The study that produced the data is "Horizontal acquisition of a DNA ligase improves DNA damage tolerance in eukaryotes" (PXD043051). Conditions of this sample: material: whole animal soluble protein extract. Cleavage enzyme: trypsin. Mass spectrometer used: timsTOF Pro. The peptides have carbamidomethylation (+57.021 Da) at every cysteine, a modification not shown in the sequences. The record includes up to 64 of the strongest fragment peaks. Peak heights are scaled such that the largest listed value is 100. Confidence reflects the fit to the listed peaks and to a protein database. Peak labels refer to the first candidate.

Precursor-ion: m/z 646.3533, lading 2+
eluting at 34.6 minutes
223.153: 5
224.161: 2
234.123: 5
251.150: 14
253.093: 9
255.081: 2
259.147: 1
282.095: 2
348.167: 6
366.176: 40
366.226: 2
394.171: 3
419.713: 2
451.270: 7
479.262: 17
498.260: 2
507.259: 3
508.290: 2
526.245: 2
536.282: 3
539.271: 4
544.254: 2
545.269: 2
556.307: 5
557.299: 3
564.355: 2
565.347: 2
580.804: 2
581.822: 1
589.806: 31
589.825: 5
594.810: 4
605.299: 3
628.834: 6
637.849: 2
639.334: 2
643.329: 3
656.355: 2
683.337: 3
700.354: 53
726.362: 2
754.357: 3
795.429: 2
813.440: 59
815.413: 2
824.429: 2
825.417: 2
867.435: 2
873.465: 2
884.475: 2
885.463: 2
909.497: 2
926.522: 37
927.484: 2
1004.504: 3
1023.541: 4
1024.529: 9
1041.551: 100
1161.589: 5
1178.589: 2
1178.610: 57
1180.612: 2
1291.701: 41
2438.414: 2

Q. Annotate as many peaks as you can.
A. 556.307: y4+ | 643.329: y5+ | 700.354: y6+ | 813.440: y7+ | 926.522: y8+ | 1041.551: y9+ | 1178.610: y10+ | 589.806: y10++ | 251.150: b2+ | 366.176: b3+ | 479.262: b4+ | 873.465: b8+ | 1004.504: b9+ | 539.271: y4-NH3+ | 683.337: y6-NH3+ | 795.429: y7-H2O+ | 909.497: y8-NH3+ | 1023.541: y9-H2O+ | 1024.529: y9-NH3+ | 1161.589: y10-NH3+ | 580.804: y10-H2O++ | 348.167: b3-H2O+ | 223.153: a2+ | 1291.701: p+ | 253.093: int. HD

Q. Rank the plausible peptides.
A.
- LHDILGSHMLR: secure, 99%